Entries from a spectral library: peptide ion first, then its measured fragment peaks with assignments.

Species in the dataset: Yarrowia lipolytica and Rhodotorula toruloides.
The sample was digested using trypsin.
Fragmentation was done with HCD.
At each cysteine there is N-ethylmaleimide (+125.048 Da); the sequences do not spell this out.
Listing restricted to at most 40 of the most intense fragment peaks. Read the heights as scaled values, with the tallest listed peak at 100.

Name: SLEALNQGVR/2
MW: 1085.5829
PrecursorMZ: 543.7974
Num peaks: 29
173.127 16 a2
175.117 2 y1
201.122 8 b2
239.149 3
256.175 2 y2-H2O
260.195 2
284.122 3
330.164 3 b3
331.206 2 y3
397.206 2
400.228 1
401.201 2 b4
416.259 2
426.239 1
428.285 19
443.269 2
444.254 14
459.265 2 y4
485.317 4
497.317 3
513.312 16
515.328 100
515.395 2
525.310 8
573.308 8 y5
686.392 8 y6
757.428 12 y7
868.461 1 y8-H2O
886.470 18 y8
Certainty: very strong, 99%

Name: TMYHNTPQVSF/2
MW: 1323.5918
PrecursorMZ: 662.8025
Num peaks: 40
110.071 7 immonium H
120.080 19 immonium F
157.097 9
166.086 42 y1
187.107 13 internal VS
205.100 17 a2
207.112 14
209.103 15
226.118 21 internal PQ
233.095 7 b2
235.107 7 y2-H2O
244.107 7
253.118 86 y2
308.171 8
325.187 6 internal PQV
431.696 22
473.215 7
478.207 21 b8-H2O(2+)
487.212 38 b8(2+)
533.216 10 b4
536.746 20 b9(2+)
577.295 13 y5
580.262 13 b10(2+)
647.259 17 b5
730.295 14 b6-H2O
741.331 9
748.306 75 b6
830.430 6
945.424 7 a8
955.405 6 b8-H2O
973.414 100 b8
981.475 7
1016.511 16
1044.485 13 a9
1054.474 9 b9-H2O
1055.459 7 b9-NH3
1072.481 61 b9
1115.574 15
1141.500 10 b10-H2O
1159.516 7 b10
Certainty: very strong, 99%

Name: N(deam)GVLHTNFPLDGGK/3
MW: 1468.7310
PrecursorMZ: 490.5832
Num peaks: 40
120.080 86 immonium F
129.101 11 y1-H2O
177.101 66
178.316 9
205.096 11
215.138 12
244.091 10
251.149 9 internal LH
261.155 22 y3
293.662 39 y6(2+)
376.182 22 y4
428.719 16
461.242 9
461.743 10
522.276 10
534.268 9 y10-H2O(2+)
543.272 19 y10(2+)
567.797 11
568.300 23
586.319 100 y6
590.808 9 y11-H2O(2+)
599.812 19 y11(2+)
623.317 18 b6
623.814 26
632.320 18
632.820 60
649.349 20 y12(2+)
677.858 24 y13(2+)
719.355 20
733.387 10 y7
736.372 12
737.366 55
763.440 9
808.391 14
809.394 18
866.413 15 b8-H2O
884.424 25 b8
921.476 13
922.480 17
948.477 16 y9
Certainty: very strong, 99%

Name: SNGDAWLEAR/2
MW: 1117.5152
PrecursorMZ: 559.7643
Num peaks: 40
115.050 6
120.080 5
129.102 6
136.076 5
157.060 8
159.092 8 immonium W
167.045 6
169.097 5
175.118 14 y1
178.312 5
185.055 12 b2-NH3
201.123 5
202.082 37 b2
241.093 4 b3-H2O
246.156 27 y2
259.104 10 b3
285.119 11
323.100 6
356.119 5 b4-H2O
357.104 21 b4-NH3
374.131 9 b4
374.214 7
375.199 32 y3
410.131 11
427.158 7 b5-H2O
428.140 13 b5-NH3
446.143 7
485.770 8
488.283 82 y4
533.244 8
550.761 16 precursor-H2O(2+)
674.362 89 y5
718.886 12
745.400 59 y6
860.425 26 y7
873.487 8
890.449 8
917.448 100 y8
917.657 5
996.447 7
Certainty: very strong, 99%

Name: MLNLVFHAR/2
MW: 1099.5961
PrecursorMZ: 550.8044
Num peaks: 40
110.071 11 immonium H
120.080 5 immonium F
136.075 8
172.115 10
175.119 5 y1
178.316 5
187.144 39
195.088 6
200.139 9 internal LN-CO
215.139 6
217.137 73 a2
228.134 12 internal LN
234.145 6
245.132 26 b2
246.156 6 y2
359.175 43 b3
383.215 16 y3
397.208 5
428.744 25 y7(2+)
444.264 9 a4
472.259 15 b4
485.286 19 y8(2+)
490.770 5
519.276 5
530.284 72 y4
541.304 4
541.799 5 precursor-H2O(2+)
542.294 11 precursor-NH3(2+)
562.791 7
571.327 5 b5
629.353 71 y5
636.326 5
717.857 23
742.436 34 y6
839.453 7 y7-NH3
856.478 100 y7
900.482 5
962.546 4
969.562 13 y8
980.530 8
Certainty: very strong, 99%